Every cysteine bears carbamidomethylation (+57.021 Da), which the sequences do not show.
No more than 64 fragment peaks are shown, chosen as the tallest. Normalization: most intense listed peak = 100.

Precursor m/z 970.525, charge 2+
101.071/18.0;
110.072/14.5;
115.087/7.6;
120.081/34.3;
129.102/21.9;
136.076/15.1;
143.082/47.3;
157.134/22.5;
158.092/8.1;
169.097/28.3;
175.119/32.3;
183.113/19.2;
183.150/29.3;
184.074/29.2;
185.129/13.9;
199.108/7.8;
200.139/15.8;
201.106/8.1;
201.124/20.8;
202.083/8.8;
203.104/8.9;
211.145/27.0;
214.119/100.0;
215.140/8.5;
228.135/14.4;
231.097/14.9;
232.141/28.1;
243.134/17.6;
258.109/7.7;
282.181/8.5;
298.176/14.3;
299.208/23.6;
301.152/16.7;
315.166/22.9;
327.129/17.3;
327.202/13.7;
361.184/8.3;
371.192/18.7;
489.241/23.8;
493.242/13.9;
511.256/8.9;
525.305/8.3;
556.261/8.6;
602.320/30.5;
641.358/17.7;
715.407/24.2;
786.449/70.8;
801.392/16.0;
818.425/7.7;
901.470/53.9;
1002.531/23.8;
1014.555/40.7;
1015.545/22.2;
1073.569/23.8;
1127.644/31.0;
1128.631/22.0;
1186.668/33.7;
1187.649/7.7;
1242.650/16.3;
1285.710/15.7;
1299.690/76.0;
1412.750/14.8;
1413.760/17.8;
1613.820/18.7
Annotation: 175.119 is y1; 232.141 is y2; 361.184 is y3; 489.241 is y4; 602.320 is y5; 715.407 is y6; 786.449 is y7; 901.470 is y8; 1014.555 is y9; 1127.644 is y10; 1242.650 is y11; 1299.690 is y12; 1412.750 is y13; 1613.820 is y15; 143.082 is b2; 214.119 is b3; 327.202 is b4; 641.358 is b7; 158.092 is y1-NH3; 511.256 is b6-NH3; 115.087 is a2; 299.208 is a4; 157.134 is internal AI-CO; 183.113 is internal IS-H2O; 185.129 is internal AI; 200.139 is internal NL-CO; 201.124 is internal IS; 202.083 is internal SN; 228.135 is internal NL; 258.109 is internal QE; 315.166 is internal ISN; 371.192 is internal LQE; 101.071 is imm. Q; 1413.760 is y13 iso1
Matches:
- AAAISNLGDLIDALLQEGR [firm]
PTMs: none
Formula: C83H142N24O29
Theoretical neutral mass: 1939.0375 Da
Share of listed intensity explained: 63%
Backbone bonds with an ion: 16 of 18
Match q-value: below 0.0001
Protein match: Uncharacterized protein (NCU00372, Q7RYT7)
Organism: Neurospora crassa
Order not fixed by the main ion series: S5-N6

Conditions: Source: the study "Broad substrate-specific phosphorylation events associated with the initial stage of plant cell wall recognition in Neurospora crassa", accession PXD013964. The sample was prepared from Neurospora crassa. Experimental condition: strain: FGSC 2489; genotype: wild type; medium: Vogel's salts, pre-grown on 2% sucrose; treatment: D-galacturonic acid + L-rhamnose; dose: 1 mM each; time: 2 minute. The peptides come from proteins digested with trypsin. Measurements were performed with Q Exactive as the instrument.